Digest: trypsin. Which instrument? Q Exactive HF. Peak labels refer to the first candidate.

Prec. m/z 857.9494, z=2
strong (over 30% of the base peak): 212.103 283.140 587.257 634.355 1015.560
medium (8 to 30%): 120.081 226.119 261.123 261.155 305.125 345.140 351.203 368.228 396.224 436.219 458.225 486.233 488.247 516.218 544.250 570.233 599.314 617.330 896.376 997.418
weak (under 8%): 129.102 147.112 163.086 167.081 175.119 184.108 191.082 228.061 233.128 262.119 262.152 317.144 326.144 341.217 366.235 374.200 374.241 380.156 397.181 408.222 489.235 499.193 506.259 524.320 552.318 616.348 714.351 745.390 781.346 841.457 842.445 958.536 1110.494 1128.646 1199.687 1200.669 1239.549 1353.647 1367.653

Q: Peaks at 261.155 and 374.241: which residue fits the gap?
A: The step is 113.086; leucine or isoleucine (L/I) has residue mass 113.084 and matches it.

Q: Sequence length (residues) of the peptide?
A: Residues: 15.

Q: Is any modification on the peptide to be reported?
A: Yes. What should be reported: carbamylation on the N-terminus.

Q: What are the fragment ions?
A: 120.08 immonium F; 129.10 y(1)-H2O; 147.11 y(1); 163.09 a(1); 184.11 int(NP-CO); 191.08 b(1); 212.10 int(NP); 226.12 int(PQ); 233.13 int(PY-CO); 261.12 int(PY); 261.16 y(2); 283.14 int(PNA); 305.13 b(2); 326.14 int(NPN); 341.22 int(AIGV); 374.24 y(3); 396.22 int(PNAI); 397.18 int(NPNA); 486.23 int(PQPY); 488.25 int(PYLN); 499.19 b(4)-NH3; 516.22 b(4); 552.32 int(PNAIGV); 570.23 b(5)-NH3; 587.26 b(5); 617.33 y(5)-NH3; 634.36 y(5); 745.39 y(6)-NH3; 842.45 y(7)-NH3; 958.54 y(8); 1015.56 y(9); 1128.65 y(10); 1199.69 y(11)

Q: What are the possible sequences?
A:
#1 [Carbamyl]-FNPNAIGVPQPYLNK (0.90)

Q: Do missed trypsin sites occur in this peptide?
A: The peptide contains none.